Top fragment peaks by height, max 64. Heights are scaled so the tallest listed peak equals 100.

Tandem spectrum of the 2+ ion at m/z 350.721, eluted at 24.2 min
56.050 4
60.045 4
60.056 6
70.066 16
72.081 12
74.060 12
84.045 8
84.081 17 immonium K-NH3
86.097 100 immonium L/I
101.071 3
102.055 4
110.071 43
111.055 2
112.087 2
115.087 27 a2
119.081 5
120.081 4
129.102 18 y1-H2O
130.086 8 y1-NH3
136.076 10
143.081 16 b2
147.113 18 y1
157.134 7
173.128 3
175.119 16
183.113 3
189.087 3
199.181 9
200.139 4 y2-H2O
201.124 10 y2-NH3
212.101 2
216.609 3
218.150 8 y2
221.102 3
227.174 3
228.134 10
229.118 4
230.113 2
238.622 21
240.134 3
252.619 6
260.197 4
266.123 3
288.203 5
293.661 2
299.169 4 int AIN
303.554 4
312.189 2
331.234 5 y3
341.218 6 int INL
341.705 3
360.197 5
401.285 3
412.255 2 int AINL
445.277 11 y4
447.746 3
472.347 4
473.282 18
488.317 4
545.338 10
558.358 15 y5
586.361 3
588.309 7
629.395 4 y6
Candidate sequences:
  AAINLAK, confident
Bond coverage: 6 of 6
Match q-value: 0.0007
Protein match: G protein-coupled receptor 107 (GPR107, F1MT29)
Protein positions: 459-465

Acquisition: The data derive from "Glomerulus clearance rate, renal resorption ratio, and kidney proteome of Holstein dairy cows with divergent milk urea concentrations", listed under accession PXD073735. The sample originates from Bos taurus. Recorded for this sample: strain: German Holstein; material: kidney cortex and medulla; medium: total mixed ration, 15% crude protein. The digesting enzyme was trypsin. Instrument | Q Exactive HF.